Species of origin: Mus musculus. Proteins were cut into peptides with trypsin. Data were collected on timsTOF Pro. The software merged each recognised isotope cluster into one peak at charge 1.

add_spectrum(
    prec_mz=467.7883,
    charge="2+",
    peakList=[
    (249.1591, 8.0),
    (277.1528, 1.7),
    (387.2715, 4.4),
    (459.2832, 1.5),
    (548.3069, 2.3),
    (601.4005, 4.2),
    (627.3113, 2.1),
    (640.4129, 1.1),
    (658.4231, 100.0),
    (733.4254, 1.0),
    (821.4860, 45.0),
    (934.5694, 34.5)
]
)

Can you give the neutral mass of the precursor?
Evaluating 2 × (m/z − 1.00728) gives 933.562 Da.

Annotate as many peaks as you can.
y5 658.4231
y6 821.4860
prec 934.5694
a2 249.1591
y3 387.2715
y4 601.4005
b4 548.3069
b2 277.1528

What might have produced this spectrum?
LYGK(hib)VLR
Confidence: 0.90
Lower-ranked matches: none in contention

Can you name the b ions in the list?
b2 and b4.

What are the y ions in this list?
y3, y4, y5 and y6.

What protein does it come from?
Polypyrimidine tract-binding protein 3 (Ptbp3, Q8BHD7), residues 391 to 397.